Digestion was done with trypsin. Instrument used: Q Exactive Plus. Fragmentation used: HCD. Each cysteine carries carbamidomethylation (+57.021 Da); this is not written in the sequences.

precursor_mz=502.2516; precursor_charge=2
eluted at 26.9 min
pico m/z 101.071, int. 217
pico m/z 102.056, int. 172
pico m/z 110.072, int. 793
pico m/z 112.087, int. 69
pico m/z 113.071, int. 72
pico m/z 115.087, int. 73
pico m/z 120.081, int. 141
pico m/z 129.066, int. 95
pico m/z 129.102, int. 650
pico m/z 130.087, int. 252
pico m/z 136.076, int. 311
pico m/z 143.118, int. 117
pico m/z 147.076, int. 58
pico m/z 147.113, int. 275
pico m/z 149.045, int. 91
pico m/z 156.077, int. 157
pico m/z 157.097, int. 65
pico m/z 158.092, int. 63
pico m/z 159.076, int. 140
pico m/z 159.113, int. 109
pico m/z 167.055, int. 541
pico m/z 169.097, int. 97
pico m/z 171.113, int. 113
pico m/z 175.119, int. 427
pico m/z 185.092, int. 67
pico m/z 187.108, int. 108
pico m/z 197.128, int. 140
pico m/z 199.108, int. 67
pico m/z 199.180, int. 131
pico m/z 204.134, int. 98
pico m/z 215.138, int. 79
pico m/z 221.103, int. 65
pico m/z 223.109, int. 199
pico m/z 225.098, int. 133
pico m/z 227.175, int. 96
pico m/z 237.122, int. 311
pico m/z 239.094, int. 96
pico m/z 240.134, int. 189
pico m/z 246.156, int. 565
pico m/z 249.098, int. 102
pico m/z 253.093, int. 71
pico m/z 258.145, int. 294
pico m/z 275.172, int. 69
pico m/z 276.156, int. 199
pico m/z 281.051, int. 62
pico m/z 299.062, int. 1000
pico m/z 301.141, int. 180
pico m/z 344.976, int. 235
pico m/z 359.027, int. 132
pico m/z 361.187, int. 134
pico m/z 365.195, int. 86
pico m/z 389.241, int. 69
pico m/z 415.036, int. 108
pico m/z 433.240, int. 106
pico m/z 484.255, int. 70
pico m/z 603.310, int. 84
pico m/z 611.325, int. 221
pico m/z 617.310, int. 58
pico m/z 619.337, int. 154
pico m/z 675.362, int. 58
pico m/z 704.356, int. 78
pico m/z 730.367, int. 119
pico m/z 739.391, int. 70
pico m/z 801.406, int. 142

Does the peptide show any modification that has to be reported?
No, there is none to report.

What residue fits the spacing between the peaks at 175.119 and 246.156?
A residue mass of 71.037, that of alanine (A), matches the observed gap of 71.037.

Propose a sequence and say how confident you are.
#1 TYQHIDAR, 95%

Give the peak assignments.
101.071 is Q immonium | 110.072 is H immonium | 112.087 is R-NH3 immonium | 136.076 is Y immonium | 158.092 is y1-NH3 | 175.119 is y1 | 237.122 is a2 | 246.156 is y2 | 361.187 is y3 | 611.325 is y5 | 739.391 is y6

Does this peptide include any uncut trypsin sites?
Missed sites: 0.

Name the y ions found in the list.
y1, y2, y3, y5 and y6.